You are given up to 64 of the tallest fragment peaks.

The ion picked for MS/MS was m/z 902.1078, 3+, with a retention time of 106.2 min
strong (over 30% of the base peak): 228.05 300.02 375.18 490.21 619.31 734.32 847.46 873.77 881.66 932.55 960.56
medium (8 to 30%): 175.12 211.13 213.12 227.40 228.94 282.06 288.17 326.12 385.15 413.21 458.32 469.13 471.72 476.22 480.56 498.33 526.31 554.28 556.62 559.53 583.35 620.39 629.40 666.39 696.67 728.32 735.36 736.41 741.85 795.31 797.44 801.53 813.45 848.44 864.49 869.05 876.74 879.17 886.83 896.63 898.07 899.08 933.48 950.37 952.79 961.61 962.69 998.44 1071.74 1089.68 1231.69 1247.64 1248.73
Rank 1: VQFTPDLMPSDILGTEILDEDAER (confident, 99%)
Matched intensity: 48%; Bonds covered: 14 of 23
What each peak is: 175.12 = y1 | 211.13 = b2-NH3 | 228.05 = b2 | 375.18 = y3 or b3 | 458.32 = b4-H2O | 476.22 = b4 | 490.21 = y4 | 619.31 = y5 | 620.39 = y5 isotope | 734.32 = y6 | 735.36 = y6 isotope | 795.31 = y14 2+ | 801.53 = b7 | 847.46 = y7 | 848.44 = y7 isotope | 886.83 = y16 2+ | 932.55 = b8 | 933.48 = b8 isotope | 952.79 = y17 2+ | 960.56 = y8 | 961.61 = y8 isotope | 1089.68 = y9 | 1231.69 = b11 | 1247.64 = y11

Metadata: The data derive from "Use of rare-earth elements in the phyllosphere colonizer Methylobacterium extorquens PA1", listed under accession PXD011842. The sample analysed here came from Methylorubrum extorquens PA1. Sample conditions: strain: PA1; material: bacterial cells. Cleavage enzyme: trypsin. Spectra were recorded on Orbitrap Fusion using HCD fragmentation. Fragment m/z values are accurate only to about 0.5.